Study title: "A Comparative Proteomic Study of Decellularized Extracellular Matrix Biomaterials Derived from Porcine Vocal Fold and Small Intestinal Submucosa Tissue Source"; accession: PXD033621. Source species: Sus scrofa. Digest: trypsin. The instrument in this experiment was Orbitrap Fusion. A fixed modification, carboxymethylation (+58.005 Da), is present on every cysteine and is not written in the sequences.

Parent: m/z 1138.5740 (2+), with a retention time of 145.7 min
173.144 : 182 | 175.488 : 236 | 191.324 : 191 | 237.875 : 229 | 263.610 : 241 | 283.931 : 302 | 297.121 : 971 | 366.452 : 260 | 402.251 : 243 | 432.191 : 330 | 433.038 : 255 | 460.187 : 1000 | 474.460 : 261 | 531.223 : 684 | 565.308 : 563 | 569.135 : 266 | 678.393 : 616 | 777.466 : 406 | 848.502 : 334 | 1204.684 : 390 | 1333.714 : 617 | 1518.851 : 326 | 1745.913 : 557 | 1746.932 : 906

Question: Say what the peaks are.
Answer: 402.251 = y4, 565.308 = y5, 678.393 = y6, 777.466 = y7, 848.502 = y8, 1204.684 = y11, 1333.714 = y12, 1745.913 = y16, 297.121 = b3, 460.187 = b4, 531.223 = b5, 432.191 = a4, 1746.932 = y16 isotope

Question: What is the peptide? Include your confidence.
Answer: {"[-17.0265]-QGQYAPMAIEEQVAVIYAGVR": "99%"}